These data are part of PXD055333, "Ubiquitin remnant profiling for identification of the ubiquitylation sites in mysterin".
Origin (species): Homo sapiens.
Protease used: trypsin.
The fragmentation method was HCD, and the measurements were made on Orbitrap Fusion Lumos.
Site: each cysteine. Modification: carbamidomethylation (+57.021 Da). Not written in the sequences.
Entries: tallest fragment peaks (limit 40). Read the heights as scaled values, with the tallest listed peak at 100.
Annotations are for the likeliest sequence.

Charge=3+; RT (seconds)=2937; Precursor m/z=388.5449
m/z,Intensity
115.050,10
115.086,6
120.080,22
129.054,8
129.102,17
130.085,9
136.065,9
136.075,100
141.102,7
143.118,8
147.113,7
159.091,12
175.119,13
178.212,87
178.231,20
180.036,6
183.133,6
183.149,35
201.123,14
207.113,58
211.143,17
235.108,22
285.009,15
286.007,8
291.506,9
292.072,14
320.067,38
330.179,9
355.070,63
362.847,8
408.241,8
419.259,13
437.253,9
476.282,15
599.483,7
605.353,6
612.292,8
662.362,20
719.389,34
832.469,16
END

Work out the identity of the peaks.
ion	m/z
y1	147.113
y3	476.282
y4	662.362
y5	719.389
y6	832.469
b2	235.108
y1-H2O	129.102
y1-NH3	130.085
a2	207.113
imm Y	136.075
imm W	159.091

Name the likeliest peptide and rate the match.
1) YAPLGWSK[GG]K (99%)